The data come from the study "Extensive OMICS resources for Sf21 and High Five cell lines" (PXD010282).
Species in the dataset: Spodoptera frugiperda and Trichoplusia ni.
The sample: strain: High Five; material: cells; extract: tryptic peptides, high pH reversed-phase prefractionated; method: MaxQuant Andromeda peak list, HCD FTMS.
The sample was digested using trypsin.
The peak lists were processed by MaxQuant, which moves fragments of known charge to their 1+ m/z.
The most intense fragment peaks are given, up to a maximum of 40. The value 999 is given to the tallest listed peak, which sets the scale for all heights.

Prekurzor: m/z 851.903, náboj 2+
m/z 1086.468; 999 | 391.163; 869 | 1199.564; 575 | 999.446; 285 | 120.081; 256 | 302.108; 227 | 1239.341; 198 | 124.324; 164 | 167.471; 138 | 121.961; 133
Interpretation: FDQIISFASTAMEDK
Confidence: high
Mods: none
Elemental formula: C75H115N17O26S
Matched intensity: 78%
Cleavages seen: 4 of 14
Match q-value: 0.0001
Order not shown by the fragments: F1-Q3, F7-K15
Fragment ions: 999.446 is y9 | 1086.468 is y10 | 1199.564 is y11 | 391.163 is b3 | 120.081 is imm. F